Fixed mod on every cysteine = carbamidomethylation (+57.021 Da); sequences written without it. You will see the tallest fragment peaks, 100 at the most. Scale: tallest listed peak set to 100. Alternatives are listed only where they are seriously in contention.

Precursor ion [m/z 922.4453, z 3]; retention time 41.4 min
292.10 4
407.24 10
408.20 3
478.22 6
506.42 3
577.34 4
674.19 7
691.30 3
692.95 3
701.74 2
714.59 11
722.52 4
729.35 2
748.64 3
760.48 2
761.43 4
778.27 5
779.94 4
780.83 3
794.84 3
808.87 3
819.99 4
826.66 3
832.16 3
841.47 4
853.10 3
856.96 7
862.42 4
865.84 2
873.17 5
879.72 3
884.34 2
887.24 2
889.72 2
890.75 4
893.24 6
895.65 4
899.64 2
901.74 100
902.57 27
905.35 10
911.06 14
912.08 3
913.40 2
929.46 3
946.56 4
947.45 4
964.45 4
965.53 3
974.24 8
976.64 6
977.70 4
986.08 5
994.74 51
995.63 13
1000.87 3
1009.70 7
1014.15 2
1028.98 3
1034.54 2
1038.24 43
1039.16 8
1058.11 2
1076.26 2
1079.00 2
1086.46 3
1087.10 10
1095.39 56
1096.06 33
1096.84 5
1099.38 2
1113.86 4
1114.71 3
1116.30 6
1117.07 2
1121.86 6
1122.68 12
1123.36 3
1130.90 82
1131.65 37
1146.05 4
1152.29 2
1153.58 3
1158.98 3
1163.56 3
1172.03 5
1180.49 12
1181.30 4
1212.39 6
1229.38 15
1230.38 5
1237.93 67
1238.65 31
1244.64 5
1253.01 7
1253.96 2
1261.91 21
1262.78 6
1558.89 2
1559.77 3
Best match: YQDVANSWPNYWQHPSVNHVVPK (99%)
Mods: none; Molecular formula: C128H177N35O35; Precursor mass error: -0.2 ppm; Intensity explained: 51%; Bonds covered: 11 of 22; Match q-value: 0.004; Protein match: Uncharacterized protein (Tb03.27F10.650, Q57WW5); Taxon: Trypanosoma brucei; Observed mass: 2764.314 Da
Peak assignments: b2 292.10, b3 407.24, b3 iso1 408.20, b5 577.34, b6 691.30, y12(2+) 714.59, b7 778.27, y14(2+) 853.10, y15(2+) 901.74, b8 964.45, b8 iso1 965.53, y9 976.64, y9 iso1 977.70, y16(2+) 994.74, y17(2+) 1038.24, y18(2+) 1095.39, y19(2+) 1130.90, y20(2+) 1180.49, y21(2+) 1237.93, b21(2+) 1261.91

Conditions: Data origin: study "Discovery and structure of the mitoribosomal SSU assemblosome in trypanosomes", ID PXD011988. Sample source (organism): Trypanosoma brucei brucei TREU927. Recorded for this sample: strain: TREU927; material: affinity-purified mitoribosomal small subunit assembly intermediate. The digesting enzyme was trypsin. MS/MS acquired on LTQ Orbitrap Elite. Fragment tolerance: 0.5 m/z.